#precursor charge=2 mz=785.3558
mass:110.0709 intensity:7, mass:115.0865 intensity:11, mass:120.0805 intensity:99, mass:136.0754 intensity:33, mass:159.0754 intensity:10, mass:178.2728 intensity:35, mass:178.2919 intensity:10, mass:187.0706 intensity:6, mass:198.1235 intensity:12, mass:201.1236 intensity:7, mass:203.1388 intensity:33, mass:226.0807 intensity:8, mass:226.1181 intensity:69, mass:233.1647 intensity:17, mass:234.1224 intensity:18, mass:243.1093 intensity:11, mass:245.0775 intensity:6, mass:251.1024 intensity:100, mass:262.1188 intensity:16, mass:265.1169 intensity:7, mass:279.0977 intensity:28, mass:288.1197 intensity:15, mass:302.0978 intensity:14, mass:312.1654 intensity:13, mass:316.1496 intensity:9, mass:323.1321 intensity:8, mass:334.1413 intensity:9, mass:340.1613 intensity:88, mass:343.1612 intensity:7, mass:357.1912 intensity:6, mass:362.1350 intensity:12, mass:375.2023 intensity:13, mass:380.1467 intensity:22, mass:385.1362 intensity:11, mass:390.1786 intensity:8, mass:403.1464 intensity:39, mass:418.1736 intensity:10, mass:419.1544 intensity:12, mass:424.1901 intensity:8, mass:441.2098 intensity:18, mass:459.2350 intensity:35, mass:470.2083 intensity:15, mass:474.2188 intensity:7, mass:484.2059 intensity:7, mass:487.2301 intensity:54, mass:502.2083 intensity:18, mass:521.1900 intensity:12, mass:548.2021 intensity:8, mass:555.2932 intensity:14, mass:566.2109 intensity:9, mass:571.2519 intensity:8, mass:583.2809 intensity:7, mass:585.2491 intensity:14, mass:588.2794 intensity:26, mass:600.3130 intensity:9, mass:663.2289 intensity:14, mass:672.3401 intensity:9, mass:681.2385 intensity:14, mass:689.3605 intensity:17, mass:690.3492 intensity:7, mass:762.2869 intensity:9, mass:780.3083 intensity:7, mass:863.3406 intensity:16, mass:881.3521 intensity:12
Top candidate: DYTGEDVTPQNFLA, probability 99%
Elemental formula: C69H100N16O26; Error: -1.5 ppm; Explained intensity: 59%; Observed mass: 1568.697 Da; Termini: one end was not made by the enzyme; Order taken from the database: D1-Y2, G4-E5, P9-F12, L13-A14
Matched peaks: 203.1388 y2; 689.3605 y6; 279.0977 b2; 380.1467 b3; 566.2109 b5; 681.2385 b6; 780.3083 b7; 881.3521 b8; 672.3401 y6-17; 362.1350 b3-18; 419.1544 b4-18; 548.2021 b5-18; 663.2289 b6-18; 762.2869 b7-18; 863.3406 b8-18; 251.1024 a2; 288.1197 int(TGE); 302.0978 int(GED); 316.1496 int(DVT); 340.1613 int(PQN); 375.2023 int(NFL); 390.1786 int(QNF); 403.1464 int(TGED); 441.2098 int(TPQN); 487.2301 int(PQNF); 600.3130 int(PQNFL); 120.0805 immonium F; 136.0754 immonium Y

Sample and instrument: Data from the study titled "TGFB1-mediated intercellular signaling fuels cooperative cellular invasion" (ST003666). This one is from Homo sapiens. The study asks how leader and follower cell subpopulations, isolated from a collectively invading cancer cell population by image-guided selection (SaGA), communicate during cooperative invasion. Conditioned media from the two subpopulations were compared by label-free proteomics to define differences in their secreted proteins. Digestion protease: trypsin. Instrument: Thermo Orbitrap Fusion Lumos Tribrid (fragmentation by HCD).